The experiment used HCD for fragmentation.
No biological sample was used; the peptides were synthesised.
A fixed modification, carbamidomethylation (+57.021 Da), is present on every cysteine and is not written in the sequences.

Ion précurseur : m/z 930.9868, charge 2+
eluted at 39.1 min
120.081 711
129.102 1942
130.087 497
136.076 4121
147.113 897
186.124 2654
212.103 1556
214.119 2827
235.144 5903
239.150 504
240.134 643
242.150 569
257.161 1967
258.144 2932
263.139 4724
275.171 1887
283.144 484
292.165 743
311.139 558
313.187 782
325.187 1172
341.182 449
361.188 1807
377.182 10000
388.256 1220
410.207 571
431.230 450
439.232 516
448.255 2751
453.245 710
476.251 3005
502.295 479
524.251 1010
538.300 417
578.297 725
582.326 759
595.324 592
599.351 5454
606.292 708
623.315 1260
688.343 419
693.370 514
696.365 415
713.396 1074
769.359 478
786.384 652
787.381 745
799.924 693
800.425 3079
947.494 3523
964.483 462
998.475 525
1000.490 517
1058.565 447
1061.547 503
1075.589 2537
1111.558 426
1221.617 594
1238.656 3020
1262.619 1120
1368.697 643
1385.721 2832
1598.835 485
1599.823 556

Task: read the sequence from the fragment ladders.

Precursor m/z 930.9868, charge 2+, neutral mass 1859.959 Da.

y ions in order from the C-terminus, measured from water plus a proton (19.018):
y1 147.113: +128.095 = K
y2 275.171: +128.058 = Q
y3 388.256: +113.085 = L/I
y4 502.295: +114.039 = N
y5 599.351: +97.056 = P
y6 713.396: +114.045 = N
y7 800.425: +87.029 = S
y8 947.494: +147.069 = F
y9 1075.589: +128.095 = K
y10 1238.656: +163.067 = Y
y11 1385.721: +147.065 = F
y13 1598.835: +213.114 = tentatively G + R, or N + V, order unknown
The last y ion falls 262.13 short of MH+, which corresponds to tentatively V + Y, order unknown

b ladder from the N-terminus, baseline proton = 1.007:
b2 263.139: +262.132 = tentatively V + Y, order unknown
b3 377.182: +114.043 = N
b4 476.251: +99.069 = V
b5 623.315: +147.064 = F
b6 786.384: +163.069 = Y
b8 1061.547: +275.163 = tentatively F + K, order unknown
b10 1262.619: +201.072 = tentatively N + S, order unknown

That gives <262.132>NVFYKFSNPNLQK; these steps do not settle the rest. L stands for leucine or isoleucine, which have the same mass.

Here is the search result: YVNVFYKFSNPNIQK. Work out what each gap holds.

262.132 Da is YV, whose residues add up to 262.132.
The peptide's calculated mass is 1859.957 Da.

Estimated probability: 0.99
Fragment annotation: 147.113 y1 | 275.171 y2 | 388.256 y3 | 502.295 y4 | 599.351 y5 | 713.396 y6 | 800.425 y7 | 947.494 y8 | 1075.589 y9 | 538.300 y9^2+ | 1238.656 y10 | 1385.721 y11 | 693.370 y11^2+ | 1598.835 y13 | 799.924 y13^2+ | 263.139 b2 | 377.182 b3 | 476.251 b4 | 623.315 b5 | 786.384 b6 | 1061.547 b8 | 1262.619 b10 | 129.102 y1-H2O | 130.087 y1-NH3 | 257.161 y2-H2O | 258.144 y2-NH3 | 582.326 y5-NH3 | 696.365 y6-NH3 | 1058.565 y9-NH3 | 1221.617 y10-NH3 | 1368.697 y11-NH3 | 606.292 b5-NH3 | 769.359 b6-NH3 | 235.144 a2 | 448.255 a4 | 595.324 a5 | 186.124 internal VN-CO | 212.103 internal NP | 214.119 internal VN | 242.150 internal IQ | 283.144 internal FY-CO | 292.165 internal YK | 311.139 internal FY | 313.187 internal VNV | 325.187 internal PNI | 361.188 internal NVF | 410.207 internal VFY | 439.232 internal FYK | 453.245 internal PNIQ | 524.251 internal NVFY | 120.081 imm F | 136.076 imm Y